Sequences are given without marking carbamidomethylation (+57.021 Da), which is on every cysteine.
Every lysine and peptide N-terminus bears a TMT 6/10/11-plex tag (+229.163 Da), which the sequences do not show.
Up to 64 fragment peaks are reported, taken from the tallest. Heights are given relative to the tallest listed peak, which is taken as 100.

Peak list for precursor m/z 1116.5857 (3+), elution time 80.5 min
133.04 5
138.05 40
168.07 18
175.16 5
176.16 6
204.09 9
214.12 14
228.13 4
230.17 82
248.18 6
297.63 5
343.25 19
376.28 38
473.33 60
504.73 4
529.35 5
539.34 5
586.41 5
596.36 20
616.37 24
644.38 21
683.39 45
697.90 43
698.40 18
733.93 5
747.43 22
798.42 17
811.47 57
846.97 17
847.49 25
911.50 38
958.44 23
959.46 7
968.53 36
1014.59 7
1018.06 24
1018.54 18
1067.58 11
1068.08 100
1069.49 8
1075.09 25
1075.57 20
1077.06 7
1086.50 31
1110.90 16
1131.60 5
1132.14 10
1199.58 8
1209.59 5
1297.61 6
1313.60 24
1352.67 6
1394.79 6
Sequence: LSVDKTEYVQAENVNIQCDSGYK, 0.99
Elemental formula: C137[13C]12H238N33[15N]3O48S
Share of listed intensity explained: 61%
Cleavages seen: 19 of 22
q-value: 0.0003
Source protein: Sushi domain-containing protein (A0ABI7W889)
Species: Felis catus
Neutral mass: 3346.735 Da
Residues the ladder does not order: S2-V3, K5-E7
Explained peaks:
- 230.17: whole tag
- 811.47: b(10) 2+
- 683.39: y(4)
- 697.90: b(8) 2+
- 376.28: y(1)
- 911.50: b(12) 2+
- 968.53: b(13) 2+
- 1086.50: y(7)
- 1075.09: b(15) 2+
- 1018.06: b(14) 2+
- 616.37: b(7) 2+
- 958.44: y(6)
- 747.43: b(9) 2+
- 644.38: b(4)
- 596.36: y(3)
- 343.25: b(1)
- 846.97: b(11) 2+
- 798.42: y(5)
- 1110.90: precursor-NH3 3+
- 214.12: internal NV
- 1069.49: y(7)-NH3
- 1199.58: y(8)
- 1394.79: b(8)
- 1352.67: y(19) 2+
- 1131.60: b(16) 2+
- 539.34: y(2)
- 529.35: b(3)
- 133.04: Imm-C(cam)
- 228.13: internal VQ

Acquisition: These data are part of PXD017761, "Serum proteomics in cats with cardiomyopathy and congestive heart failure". The sample was obtained from Felis catus. The study looks for serum protein biomarkers of feline primary cardiomyopathy with congestive heart failure. Serum from cats with cardiomyopathy and congestive heart failure, cats with asymptomatic cardiomyopathy and healthy cats was compared by TMT-based quantitative proteomics. Each run is a TMT sixplex pool of five samples plus a pooled internal standard. Cleaved with trypsin. These spectra were measured on Q Exactive.